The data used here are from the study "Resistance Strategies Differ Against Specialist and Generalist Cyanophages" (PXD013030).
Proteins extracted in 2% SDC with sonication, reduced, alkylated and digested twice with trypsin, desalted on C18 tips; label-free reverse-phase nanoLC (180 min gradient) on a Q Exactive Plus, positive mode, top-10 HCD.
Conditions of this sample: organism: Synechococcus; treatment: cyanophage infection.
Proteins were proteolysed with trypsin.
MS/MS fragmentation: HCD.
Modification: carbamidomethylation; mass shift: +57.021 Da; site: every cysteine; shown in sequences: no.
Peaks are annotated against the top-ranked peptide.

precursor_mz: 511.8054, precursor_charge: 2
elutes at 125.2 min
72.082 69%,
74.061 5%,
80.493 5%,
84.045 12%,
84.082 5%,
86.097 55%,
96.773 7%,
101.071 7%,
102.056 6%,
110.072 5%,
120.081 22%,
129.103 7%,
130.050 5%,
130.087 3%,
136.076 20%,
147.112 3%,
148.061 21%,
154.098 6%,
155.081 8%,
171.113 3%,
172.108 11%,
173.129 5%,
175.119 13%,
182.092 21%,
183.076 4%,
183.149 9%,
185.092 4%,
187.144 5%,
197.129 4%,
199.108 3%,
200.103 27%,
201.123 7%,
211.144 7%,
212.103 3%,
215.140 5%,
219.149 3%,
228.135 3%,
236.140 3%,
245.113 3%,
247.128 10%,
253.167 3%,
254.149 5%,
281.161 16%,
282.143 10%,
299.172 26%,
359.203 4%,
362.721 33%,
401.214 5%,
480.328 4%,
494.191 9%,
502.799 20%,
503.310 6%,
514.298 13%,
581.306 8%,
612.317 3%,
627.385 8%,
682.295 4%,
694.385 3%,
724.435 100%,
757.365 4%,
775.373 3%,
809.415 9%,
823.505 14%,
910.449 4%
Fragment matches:
imm V 72.082
imm E-H2O 84.045
imm L/I 86.097
a1 101.071
imm E 102.056
y1-H2O 130.050
y1 148.061
AV internal 171.113
a2 172.108
b2-H2O 182.092
b2-NH3 183.076
PL-CO internal 183.149
VP internal 197.129
b2 200.103
PL internal 211.144
y2 245.113
b3-H2O 281.161
b3-NH3 282.143
b3 299.172
y6(2+) 362.721
y3 401.214
PLLR internal 480.328
p-H2O(2+) 502.799
y4 514.298
y5 627.385
y6 724.435
y7 823.505
Candidate peptides: {"QAVPLLRPE": "firm"}
Formula: C46H79N13O13 | Monoisotopic mass: 1021.5920 Da | Precursor mass error: +4.1 ppm | Intensity explained: 69%